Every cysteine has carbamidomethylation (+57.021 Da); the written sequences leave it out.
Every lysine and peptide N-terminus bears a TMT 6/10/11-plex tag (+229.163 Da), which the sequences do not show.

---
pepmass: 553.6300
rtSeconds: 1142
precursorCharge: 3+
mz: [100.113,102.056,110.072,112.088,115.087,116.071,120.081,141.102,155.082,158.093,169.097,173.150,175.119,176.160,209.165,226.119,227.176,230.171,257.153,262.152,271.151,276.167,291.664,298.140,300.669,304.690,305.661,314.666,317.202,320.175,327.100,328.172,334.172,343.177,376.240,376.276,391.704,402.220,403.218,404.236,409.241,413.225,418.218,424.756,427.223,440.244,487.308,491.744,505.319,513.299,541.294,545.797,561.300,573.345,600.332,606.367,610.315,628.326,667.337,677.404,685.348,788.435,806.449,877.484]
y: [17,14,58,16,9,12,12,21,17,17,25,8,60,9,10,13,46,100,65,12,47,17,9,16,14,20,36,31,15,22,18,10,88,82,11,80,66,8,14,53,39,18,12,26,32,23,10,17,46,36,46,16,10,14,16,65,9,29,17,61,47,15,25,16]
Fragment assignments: 376.276 (y1), 505.319 (y2), 606.367 (y3), 677.404 (y4), 806.449 (y5), 877.484 (y6), 317.202 (b1), 404.236 (b2), 541.294 (b3), 271.151 (b3 2+), 628.326 (b4), 314.666 (b4 2+), 685.348 (b5), 343.177 (b5 2+), 391.704 (b6 2+), 427.223 (b7 2+), 491.744 (b8 2+), 487.308 (y2-H2O), 788.435 (y5-H2O), 610.315 (b4-H2O), 305.661 (b4-H2O 2+), 667.337 (b5-H2O), 334.172 (b5-H2O 2+), 418.218 (b7-H2O 2+), 376.240 (a2), 513.299 (a3), 600.332 (a4), 141.102 (internal PA-CO), 155.082 (internal GP), 169.097 (internal PA), 226.119 (internal GPA), 298.140 (internal PAE), 102.056 (imm E), 110.072 (imm H), 230.171 (intact tag)
Peptide matches:
1. SSHSGPAEATEK, near certain, 99%
Elemental formula: C64[13C]8H117N17[15N]2O25 | Explained intensity: 69% | Source protein: C-type mannose receptor 2 (Mrc2, Q64449) | Position in protein: 1454-1465 | Species: Mus musculus | Observed mass: 1657.868 Da | Residues whose order the peaks leave open: none

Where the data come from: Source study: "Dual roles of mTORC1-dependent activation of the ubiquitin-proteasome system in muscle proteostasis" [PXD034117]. Species sampled: Mus musculus. Conditions of this sample: material: skeletal muscle. Protease for the digest: trypsin. Spectrometer: Q Exactive HF.